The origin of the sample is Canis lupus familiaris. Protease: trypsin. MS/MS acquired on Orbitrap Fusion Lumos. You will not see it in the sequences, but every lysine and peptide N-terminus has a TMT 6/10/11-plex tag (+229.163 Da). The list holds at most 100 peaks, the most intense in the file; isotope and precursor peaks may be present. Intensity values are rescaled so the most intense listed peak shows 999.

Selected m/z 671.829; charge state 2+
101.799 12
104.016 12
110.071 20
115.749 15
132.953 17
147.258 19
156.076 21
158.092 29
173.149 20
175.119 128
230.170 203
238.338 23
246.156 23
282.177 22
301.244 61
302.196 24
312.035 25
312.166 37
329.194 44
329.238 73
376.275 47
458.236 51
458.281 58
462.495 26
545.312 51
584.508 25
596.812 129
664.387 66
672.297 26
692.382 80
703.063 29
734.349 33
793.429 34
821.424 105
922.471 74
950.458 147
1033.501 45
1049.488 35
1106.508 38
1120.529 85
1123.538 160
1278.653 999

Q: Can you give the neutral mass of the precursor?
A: Computed: 1341.643 Da. Method: (m/z − 1.00728) × 2.

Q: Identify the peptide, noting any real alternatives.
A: VESFEEM[Oxidation]AR [0.99]

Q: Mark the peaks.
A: 158.092 [y1-NH3] | 175.119 [y1] | 230.170 [whole tag] | 246.156 [y2] | 301.244 [a1] | 329.194 [y3-CH4SO] | 329.238 [b1] | 458.236 [y4-CH4SO] | 458.281 [b2] | 545.312 [b3] | 664.387 [a4] | 692.382 [b4] | 734.349 [y6-CH4SO] | 793.429 [a5] | 821.424 [b5] | 922.471 [a6] | 950.458 [b6] | 1033.501 [b7-CH4SO]

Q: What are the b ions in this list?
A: b1, b2, b3, b4, b5 and b6.

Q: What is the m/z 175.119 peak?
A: That peak, m/z 175.119, is y1: the last residue (R), charge 1+.